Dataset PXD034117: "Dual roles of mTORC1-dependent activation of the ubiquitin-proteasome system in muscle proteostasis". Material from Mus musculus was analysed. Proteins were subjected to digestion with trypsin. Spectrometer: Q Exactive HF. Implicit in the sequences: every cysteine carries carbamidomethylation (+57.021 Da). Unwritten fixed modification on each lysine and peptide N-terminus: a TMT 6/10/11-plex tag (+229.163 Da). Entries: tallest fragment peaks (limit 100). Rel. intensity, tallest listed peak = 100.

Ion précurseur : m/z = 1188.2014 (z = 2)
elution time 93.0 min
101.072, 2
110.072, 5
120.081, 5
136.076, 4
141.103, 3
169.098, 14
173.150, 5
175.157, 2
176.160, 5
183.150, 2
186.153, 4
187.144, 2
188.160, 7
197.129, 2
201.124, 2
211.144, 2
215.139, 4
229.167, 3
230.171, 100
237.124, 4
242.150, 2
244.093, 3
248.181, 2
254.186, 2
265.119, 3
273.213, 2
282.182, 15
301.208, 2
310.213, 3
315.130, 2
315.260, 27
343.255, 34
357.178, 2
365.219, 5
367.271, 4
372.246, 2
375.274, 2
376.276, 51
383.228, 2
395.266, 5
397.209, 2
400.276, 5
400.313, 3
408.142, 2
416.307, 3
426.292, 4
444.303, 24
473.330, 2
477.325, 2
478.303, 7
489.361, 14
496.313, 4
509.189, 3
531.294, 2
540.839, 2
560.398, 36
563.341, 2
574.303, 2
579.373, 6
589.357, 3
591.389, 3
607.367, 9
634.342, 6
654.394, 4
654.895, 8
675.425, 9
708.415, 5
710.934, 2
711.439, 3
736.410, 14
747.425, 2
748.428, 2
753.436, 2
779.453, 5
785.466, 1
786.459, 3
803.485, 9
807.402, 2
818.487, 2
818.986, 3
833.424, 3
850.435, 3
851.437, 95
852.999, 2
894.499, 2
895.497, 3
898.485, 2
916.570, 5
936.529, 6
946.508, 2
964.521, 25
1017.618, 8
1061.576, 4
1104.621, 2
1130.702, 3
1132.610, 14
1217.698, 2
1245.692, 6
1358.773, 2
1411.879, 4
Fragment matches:
* 101.072 = imm Q
* 136.076 = imm Y
* 141.103 = internal PA-CO
* 169.098 = internal PA
* 183.150 = internal LP-CO
* 187.144 = internal IT-CO
* 197.129 = internal IT-H2O
* 211.144 = internal LP
* 215.139 = internal IT
* 230.171 = intact tag
* 237.124 = internal TY-CO
* 242.150 = internal IQ
* 244.093 = internal QD
* 265.119 = internal TY
* 282.182 = internal LPA
* 315.130 = internal QDA
* 315.260 = a_1
* 343.255 = b_1
* 357.178 = internal IQD
* 376.276 = y_1
* 395.266 = internal LPAI
* 397.209 = internal DLPA
* 408.142 = internal YED
* 416.307 = a_2
* 426.292 = b_2-H2O
* 444.303 = b_2
* 489.361 = y_2
* 496.313 = internal PAIIT
* 509.189 = internal TYED
* 560.398 = y_3
* 579.373 = a_3
* 589.357 = b_3-H2O
* 607.367 = b_3
* 675.425 = y_4
* 708.415 = a_4
* 736.410 = b_4
* 786.459 = y_5-NH3
* 803.485 = y_5
* 833.424 = b_5-H2O
* 851.437 = b_5
* 916.570 = y_6
* 936.529 = a_6
* 946.508 = b_6-H2O
* 964.521 = b_6
* 1017.618 = y_7
* 1061.576 = b_7
* 1104.621 = a_8
* 1130.702 = y_8
* 1132.610 = b_8
* 1217.698 = a_9
* 1245.692 = b_9
* 1358.773 = b_10
* 1411.879 = y_11
Proposed peptide: ITYEDLPAIITIQDAIK
Assignment confidence: near certain
Modified residues: only the fixed ones
Molecular formula: C104[13C]8H185N21[15N]2O32
Precursor error: +4.9 ppm
Explained intensity: 81%
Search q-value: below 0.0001
Source protein: Xanthine dehydrogenase/oxidase (Xdh, Q00519)
Protein positions: 690-706
Measured neutral mass: 2374.388 Da
Residues the ladder does not order: none